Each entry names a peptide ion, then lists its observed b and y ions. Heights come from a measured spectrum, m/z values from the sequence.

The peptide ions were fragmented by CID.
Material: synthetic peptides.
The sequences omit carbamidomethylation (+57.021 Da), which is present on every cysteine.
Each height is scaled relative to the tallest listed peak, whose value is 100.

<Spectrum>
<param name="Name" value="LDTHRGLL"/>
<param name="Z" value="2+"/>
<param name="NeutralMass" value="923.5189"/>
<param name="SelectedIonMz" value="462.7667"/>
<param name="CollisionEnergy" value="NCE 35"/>
<mz_values>229.118 229.658 245.186 298.187 302.207 312.167 330.166 340.677 348.711 397.219 406.225 458.309 595.367 623.326 680.347 696.415 793.432 811.442</mz_values>
<intensity_values>9 1 5 6 1 2 4 6 100 51 33 7 17 5 5 22 4 6</intensity_values>
<ion>"b2" "y4^2" "y2" "y5^2" "y3" "b5^2" "b3" "b6^2" "y6^2" "b7^2" "y7^2" "y4" "y5" "b5" "b6" "y6" "b7" "y7"</ion>
</Spectrum>

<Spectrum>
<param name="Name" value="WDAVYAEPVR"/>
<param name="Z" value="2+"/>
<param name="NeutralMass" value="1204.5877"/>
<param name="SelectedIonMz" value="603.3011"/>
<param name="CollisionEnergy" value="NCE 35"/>
<mz_values>175.119 274.187 286.164 302.114 371.240 373.151 452.748 472.219 500.283 510.261 571.320 635.282 706.320 734.383 833.452 835.362 904.489 1019.516 1031.483</mz_values>
<intensity_values>2 1 5 14 21 27 1 29 19 2 58 12 9 100 21 11 30 3 3</intensity_values>
<ion>"y1" "y2" "y5^2" "b2" "y3" "b3" "y8^2" "b4" "y4" "y9^2" "y5" "b5" "b6" "y6" "y7" "b7" "y8" "y9" "b9"</ion>
</Spectrum>

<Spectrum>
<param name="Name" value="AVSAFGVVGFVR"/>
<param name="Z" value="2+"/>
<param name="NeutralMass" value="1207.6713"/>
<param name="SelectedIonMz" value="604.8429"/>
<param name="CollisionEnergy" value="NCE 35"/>
<mz_values>175.119 258.145 274.187 329.182 421.256 440.756 476.250 478.277 519.790 533.272 569.324 577.346 632.340 676.414 731.409 733.436 788.430 880.504 935.499 951.541 1034.567 1038.573</mz_values>
<intensity_values>2 4 10 6 34 8 32 89 26 11 2 75 31 19 43 100 20 54 11 10 9 36</intensity_values>
<ion>"y1" "b3" "y2" "b4" "y3" "y8^2" "b5" "y4" "y10^2" "b6" "y11^2" "y5" "b7" "y6" "b8" "y7" "b9" "y8" "b10" "y9" "b11" "y10"</ion>
</Spectrum>

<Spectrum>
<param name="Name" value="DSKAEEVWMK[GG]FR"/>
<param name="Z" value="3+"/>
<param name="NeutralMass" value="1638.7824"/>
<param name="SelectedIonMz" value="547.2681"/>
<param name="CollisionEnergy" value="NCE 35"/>
<mz_values>175.119 203.066 282.666 322.187 330.645 331.161 348.187 380.180 402.198 441.226 473.219 490.760 531.241 538.740 555.282 564.325 619.803 655.322 660.284 695.366 719.369 733.343 759.352 881.445 945.431 1076.472</mz_values>
<intensity_values>5 2 4 42 3 2 33 2 2 72 25 14 9 9 2 100 2 7 51 91 9 4 82 31 23 4</intensity_values>
<ion>"y1" "b2" "y3^2" "y2" "b6^2" "b3" "y4^2" "b7^2" "b4" "y5^2" "b8^2" "y6^2" "b5" "b9^2" "y7^2" "y3" "y8^2" "y9^2" "b6" "y4" "y10^2" "b11^2" "b7" "y5" "b8" "b9"</ion>
</Spectrum>

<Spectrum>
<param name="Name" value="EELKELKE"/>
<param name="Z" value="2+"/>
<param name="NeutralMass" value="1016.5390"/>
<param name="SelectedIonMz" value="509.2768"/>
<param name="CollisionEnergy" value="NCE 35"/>
<mz_values>259.092 276.155 371.703 380.234 389.239 435.750 444.755 500.271 518.282 629.314 646.377 742.398 759.461 870.493</mz_values>
<intensity_values>2 2 2 4 5 4 3 100 1 2 2 2 4 2</intensity_values>
<ion>"b2" "y2" "b6^2" "y6^2" "y3" "b7^2" "y7^2" "b4" "y4" "b5" "y5" "b6" "y6" "b7"</ion>
</Spectrum>

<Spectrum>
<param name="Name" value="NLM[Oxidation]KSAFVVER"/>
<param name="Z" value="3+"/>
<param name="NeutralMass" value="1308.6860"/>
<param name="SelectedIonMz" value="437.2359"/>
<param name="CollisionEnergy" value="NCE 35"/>
<mz_values>175.119 202.119 251.653 295.652 304.162 325.187 331.171 360.706 375.170 403.230 404.705 454.239 502.298 503.265 503.773 541.787 568.294 590.297 598.329 649.367 661.334 720.404 808.402 907.471</mz_values>
<intensity_values>4 5 15 1 22 18 13 3 9 100 48 26 55 19 8 3 2 5 8 15 14 1 12 3</intensity_values>
<ion>"y1" "y3^2" "y4^2" "b5^2" "y2" "y5^2" "b6^2" "y6^2" "b3" "y3" "b7^2" "b8^2" "y4" "b4" "b9^2" "y9^2" "b10^2" "b5" "y10^2" "y5" "b6" "y6" "b7" "b8"</ion>
</Spectrum>

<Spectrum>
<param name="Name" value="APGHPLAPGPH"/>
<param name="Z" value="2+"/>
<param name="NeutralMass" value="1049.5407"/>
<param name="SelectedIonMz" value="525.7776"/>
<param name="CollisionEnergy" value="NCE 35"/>
<mz_values>156.077 226.119 253.130 310.151 344.692 363.178 399.716 407.204 413.222 441.733 448.243 460.230 478.241 490.259 573.314 591.325 644.352 688.378 741.404 798.426 825.437 882.458 895.478</mz_values>
<intensity_values>1 1 4 2 3 36 2 46 22 15 6 8 11 21 11 5 28 100 2 9 4 6 4</intensity_values>
<ion>"y1" "b3" "y2" "y3" "y7^2" "b4" "b9^2" "y4" "y8^2" "y9^2" "b10^2" "b5" "y5" "y10^2" "b6" "y6" "b7" "y7" "b8" "b9" "y8" "y9" "b10"</ion>
</Spectrum>

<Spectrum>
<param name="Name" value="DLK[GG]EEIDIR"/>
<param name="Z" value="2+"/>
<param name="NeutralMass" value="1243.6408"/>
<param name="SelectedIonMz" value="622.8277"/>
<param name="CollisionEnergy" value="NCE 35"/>
<mz_values>175.119 229.118 288.203 403.230 471.256 508.772 516.314 565.314 600.299 645.357 729.341 774.399 842.425 957.452 1016.537 1070.536</mz_values>
<intensity_values>1 2 85 25 59 100 16 23 15 30 23 88 21 44 9 8</intensity_values>
<ion>"y1" "b2" "y2" "y3" "b3" "y7^2" "y4" "y8^2" "b4" "y5" "b5" "y6" "b6" "b7" "y7" "b8"</ion>
</Spectrum>

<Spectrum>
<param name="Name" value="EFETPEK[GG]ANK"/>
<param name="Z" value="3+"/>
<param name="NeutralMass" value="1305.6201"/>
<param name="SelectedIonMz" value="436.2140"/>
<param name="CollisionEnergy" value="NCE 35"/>
<mz_values>261.156 287.669 332.193 352.190 400.717 451.241 488.225 507.209 515.762 523.743 574.331 580.765 589.296 604.261</mz_values>
<intensity_values>2 12 6 2 100 70 1 5 18 1 1 1 2 2</intensity_values>
<ion>"y2" "y4^2" "y3" "y5^2" "y6^2" "y7^2" "b7^2" "b4" "y8^2" "b8^2" "y4" "b9^2" "y9^2" "b5"</ion>
</Spectrum>

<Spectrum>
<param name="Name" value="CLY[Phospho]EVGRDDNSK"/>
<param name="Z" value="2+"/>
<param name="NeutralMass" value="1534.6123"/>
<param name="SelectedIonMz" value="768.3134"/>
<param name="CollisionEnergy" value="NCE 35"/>
<mz_values>234.145 274.122 348.188 367.675 445.720 463.215 479.696 510.241 517.152 537.210 578.242 594.723 631.756 646.194 651.745 688.298 695.261 734.343 745.263 791.364 802.284 890.433 958.385 1019.475 1073.412 1188.439 1262.505 1302.482 1389.514</mz_values>
<intensity_values>12 16 48 10 15 44 1 10 25 4 36 11 46 90 24 50 36 40 100 88 3 42 16 24 49 42 20 17 20</intensity_values>
<ion>"y2" "b2" "y3" "y6^2" "y8^2" "y4" "b7^2" "y9^2" "b3" "b8^2" "y5" "b9^2" "y10^2" "b4" "b10^2" "y11^2" "b11^2" "y6" "b5" "y7" "b6" "y8" "b7" "y9" "b8" "b9" "y10" "b10" "b11"</ion>
</Spectrum>

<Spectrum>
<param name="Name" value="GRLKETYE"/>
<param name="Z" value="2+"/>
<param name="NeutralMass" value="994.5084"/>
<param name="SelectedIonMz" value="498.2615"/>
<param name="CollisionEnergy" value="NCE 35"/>
<mz_values>148.060 214.130 292.679 311.124 327.214 343.203 391.700 412.171 424.735 455.309 469.751 541.214 584.352 669.309 685.399 782.393 848.462</mz_values>
<intensity_values>6 9 8 46 7 10 1 9 100 42 3 3 58 6 34 10 17</intensity_values>
<ion>"y1" "b2" "b5^2" "y2" "b3" "b6^2" "y6^2" "y3" "b7^2" "b4" "y7^2" "y4" "b5" "y5" "b6" "y6" "b7"</ion>
</Spectrum>

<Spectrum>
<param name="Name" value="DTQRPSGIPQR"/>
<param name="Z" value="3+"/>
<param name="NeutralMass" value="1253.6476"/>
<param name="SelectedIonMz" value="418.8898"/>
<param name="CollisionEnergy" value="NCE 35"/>
<mz_values>175.119 200.619 217.082 251.124 257.161 285.672 303.178 343.167 345.140 371.678 377.714 400.230 428.220 455.764 501.242 513.314 519.794 570.336 742.348 754.421 855.432</mz_values>
<intensity_values>1 32 13 2 1 2 4 3 2 4 9 100 50 16 5 3 64 3 5 1 7</intensity_values>
<ion>"y1" "y3^2" "b2" "b4^2" "y4^2" "y5^2" "y2" "b6^2" "b3" "b7^2" "y7^2" "y3" "b8^2" "y8^2" "b4" "y4" "y9^2" "y5" "b7" "y7" "b8"</ion>
</Spectrum>

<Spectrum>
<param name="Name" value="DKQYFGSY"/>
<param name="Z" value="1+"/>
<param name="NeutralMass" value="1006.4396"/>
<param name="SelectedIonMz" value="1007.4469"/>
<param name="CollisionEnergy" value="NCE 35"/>
<mz_values>326.135 372.188 473.203 535.251 636.266 682.320 739.341 764.325 826.373 892.420</mz_values>
<intensity_values>2 9 5 31 17 62 100 14 88 26</intensity_values>
<ion>"y3" "b3" "y4" "b4" "y5" "b5" "b6" "y6" "b7" "y7"</ion>
</Spectrum>